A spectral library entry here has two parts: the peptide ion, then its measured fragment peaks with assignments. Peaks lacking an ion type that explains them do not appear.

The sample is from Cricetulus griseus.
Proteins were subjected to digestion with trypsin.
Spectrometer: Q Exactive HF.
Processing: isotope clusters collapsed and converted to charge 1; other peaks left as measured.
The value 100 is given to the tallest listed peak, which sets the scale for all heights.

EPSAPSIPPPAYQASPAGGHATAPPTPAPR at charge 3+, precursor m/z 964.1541
- mz=167.081; i=4; assignment=internal PS-H2O
- mz=185.092; i=3; assignment=internal PS
- mz=209.091; i=4; assignment=b2-H2O
- mz=296.124; i=9; assignment=b3-H2O
- mz=363.202; i=3; assignment=internal PPPA
- mz=367.161; i=16; assignment=b4-H2O
- mz=385.171; i=2; assignment=b4
- mz=440.262; i=3; assignment=y4
- mz=526.264; i=3; assignment=internal PPPAY
- mz=551.244; i=3; assignment=b6-H2O
- mz=628.310; i=2; assignment=internal PPAYQA
- mz=664.328; i=4; assignment=b7-H2O
- mz=682.341; i=3; assignment=b7
- mz=699.363; i=3; assignment=y15++
- mz=735.414; i=25; assignment=y7
- mz=806.450; i=4; assignment=y8
- mz=907.497; i=4; assignment=y9
- mz=978.533; i=5; assignment=y10
- mz=1115.594; i=2; assignment=y11
- mz=1229.641; i=2; assignment=y13
- mz=1397.728; i=21; assignment=y15
- mz=1484.757; i=9; assignment=y16
- mz=1555.802; i=4; assignment=y17
- mz=1683.860; i=3; assignment=y18
- mz=1846.918; i=4; assignment=y19
- mz=1996.981; i=2; assignment=y21-H2O
- mz=2015.008; i=17; assignment=y21
- mz=2094.047; i=5; assignment=y22-H2O
- mz=2112.059; i=44; assignment=y22
- mz=2192.094; i=7; assignment=y23-NH3
- mz=2209.111; i=100; assignment=y23
Conf.: 0.99

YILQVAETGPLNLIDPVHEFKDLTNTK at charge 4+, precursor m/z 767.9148
- mz=147.113; i=7; assignment=y1
- mz=249.160; i=43; assignment=a2
- mz=277.154; i=26; assignment=b2
- mz=325.186; i=10; assignment=internal PLN
- mz=341.219; i=11; assignment=internal LQV
- mz=454.302; i=92; assignment=internal ILQV
- mz=518.297; i=6; assignment=b4
- mz=576.337; i=13; assignment=y5
- mz=691.356; i=9; assignment=y6
- mz=772.394; i=17; assignment=y13++
- mz=819.459; i=6; assignment=y7
- mz=885.482; i=8; assignment=y15++
- mz=957.493; i=7; assignment=b9-H2O
- mz=966.526; i=17; assignment=y8
- mz=1095.574; i=15; assignment=y9
- mz=1232.633; i=8; assignment=y10
- mz=1428.749; i=100; assignment=y12
- mz=1543.763; i=9; assignment=y13
- mz=1656.865; i=25; assignment=y14
- mz=1883.988; i=19; assignment=y16
- mz=2151.143; i=6; assignment=y19
Conf.: 0.99

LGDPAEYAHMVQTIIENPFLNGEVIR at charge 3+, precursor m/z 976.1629
- mz=175.119; i=6; assignment=y1
- mz=187.144; i=3; assignment=internal TI-CO
- mz=212.103; i=5; assignment=internal NP
- mz=215.139; i=4; assignment=internal TI
- mz=217.133; i=5; assignment=internal PF-CO
- mz=243.133; i=4; assignment=internal IE
- mz=245.128; i=4; assignment=internal PF
- mz=286.139; i=6; assignment=b3
- mz=288.203; i=3; assignment=y2
- mz=298.140; i=4; assignment=internal PAE
- mz=357.175; i=4; assignment=internal IEN
- mz=359.172; i=2; assignment=internal MVQ
- mz=387.271; i=5; assignment=y3
- mz=454.228; i=3; assignment=b5
- mz=573.337; i=9; assignment=y5
- mz=583.271; i=5; assignment=b6
- mz=670.350; i=2; assignment=y6-NH3
- mz=687.379; i=19; assignment=y6
- mz=746.336; i=3; assignment=b7
- mz=800.468; i=20; assignment=y7
- mz=817.378; i=4; assignment=b8
- mz=947.530; i=14; assignment=y8
- mz=954.432; i=5; assignment=b9
- mz=1044.583; i=100; assignment=y9
- mz=1085.473; i=10; assignment=b10
- mz=1158.626; i=32; assignment=y10
- mz=1184.541; i=19; assignment=b11
- mz=1270.645; i=10; assignment=y11-NH3
- mz=1287.667; i=27; assignment=y11
- mz=1312.598; i=17; assignment=b12
- mz=1383.727; i=3; assignment=y12-NH3
- mz=1395.636; i=39; assignment=b13-H2O
- mz=1400.751; i=23; assignment=y12
- mz=1413.649; i=21; assignment=b13
- mz=1498.735; i=4; assignment=a14
- mz=1508.720; i=10; assignment=b14-H2O
- mz=1526.726; i=8; assignment=b14
- mz=1639.818; i=3; assignment=b15
Conf.: 0.99